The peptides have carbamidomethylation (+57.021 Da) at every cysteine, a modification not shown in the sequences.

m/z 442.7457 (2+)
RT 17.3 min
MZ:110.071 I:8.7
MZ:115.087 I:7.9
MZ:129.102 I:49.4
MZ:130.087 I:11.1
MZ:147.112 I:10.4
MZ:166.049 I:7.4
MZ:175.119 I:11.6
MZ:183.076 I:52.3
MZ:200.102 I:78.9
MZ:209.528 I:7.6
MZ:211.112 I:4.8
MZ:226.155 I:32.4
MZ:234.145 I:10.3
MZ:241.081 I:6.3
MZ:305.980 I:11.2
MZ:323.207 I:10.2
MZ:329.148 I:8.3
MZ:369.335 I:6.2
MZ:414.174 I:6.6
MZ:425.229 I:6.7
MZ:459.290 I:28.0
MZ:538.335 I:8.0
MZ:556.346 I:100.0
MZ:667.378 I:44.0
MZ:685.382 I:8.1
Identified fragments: {"147.112": "y1", "234.145": "y2", "459.290": "y4", "556.346": "y5", "685.382": "y6", "200.102": "b2", "329.148": "b3", "129.102": "y1-H2O", "130.087": "y1-NH3", "538.335": "y5-H2O", "667.378": "y6-H2O", "183.076": "b2-NH3", "226.155": "internal PK", "323.207": "internal PPK"}
Suggested sequence: AQEPPKSK
Estimated confidence: near certain, 99%
Mods: none
Theoretical neutral mass: 883.4763 Da
Precursor mass error: +0.6 ppm
Cleavages seen: 5 of 7
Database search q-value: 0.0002
Precursor neutral mass: 883.477 Da

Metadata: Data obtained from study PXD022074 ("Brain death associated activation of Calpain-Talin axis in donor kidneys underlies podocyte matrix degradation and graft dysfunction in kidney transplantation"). The specimen is from Homo sapiens. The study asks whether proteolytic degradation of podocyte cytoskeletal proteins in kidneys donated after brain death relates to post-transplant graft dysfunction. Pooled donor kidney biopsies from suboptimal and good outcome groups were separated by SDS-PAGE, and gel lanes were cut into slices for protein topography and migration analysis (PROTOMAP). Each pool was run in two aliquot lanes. Sample details: run type: fraction series; material: kidney cortex biopsy, pooled; fraction: gel slice 08. Proteolysis: trypsin. The peptides were measured on Q Exactive HF.